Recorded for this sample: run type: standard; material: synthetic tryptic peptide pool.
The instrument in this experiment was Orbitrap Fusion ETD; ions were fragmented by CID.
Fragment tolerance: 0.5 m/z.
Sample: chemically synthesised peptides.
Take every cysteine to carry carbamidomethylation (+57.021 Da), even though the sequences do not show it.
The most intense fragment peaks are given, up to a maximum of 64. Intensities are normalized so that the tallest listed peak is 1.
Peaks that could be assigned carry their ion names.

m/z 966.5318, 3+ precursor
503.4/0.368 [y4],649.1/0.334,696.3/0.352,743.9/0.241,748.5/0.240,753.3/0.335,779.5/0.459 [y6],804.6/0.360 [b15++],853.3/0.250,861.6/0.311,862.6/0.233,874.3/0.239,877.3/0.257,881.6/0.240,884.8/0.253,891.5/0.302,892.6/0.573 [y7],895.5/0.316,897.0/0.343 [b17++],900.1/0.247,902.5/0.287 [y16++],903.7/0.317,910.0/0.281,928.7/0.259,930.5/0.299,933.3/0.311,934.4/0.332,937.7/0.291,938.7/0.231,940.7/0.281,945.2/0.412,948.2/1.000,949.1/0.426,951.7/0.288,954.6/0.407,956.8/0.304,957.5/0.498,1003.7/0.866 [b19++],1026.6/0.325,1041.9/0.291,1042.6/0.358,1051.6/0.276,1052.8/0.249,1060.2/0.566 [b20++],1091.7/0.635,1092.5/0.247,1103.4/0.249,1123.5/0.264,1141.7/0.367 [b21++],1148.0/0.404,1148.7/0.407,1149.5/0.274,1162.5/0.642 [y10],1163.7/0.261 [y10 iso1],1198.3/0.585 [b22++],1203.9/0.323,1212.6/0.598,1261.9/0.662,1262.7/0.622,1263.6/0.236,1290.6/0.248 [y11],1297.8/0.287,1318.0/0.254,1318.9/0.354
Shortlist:
- LIISISHDNTSALELQGNVIYLEVQK [high]
Modifications: none
Chemical formula: C129H213N33O42
Precursor mass error: +6.5 ppm
Explained intensity: 25%
Cleavages seen: 8 of 25
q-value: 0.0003
Order taken from the database: L1-T10, S11-L15, N18-V19, E23-K26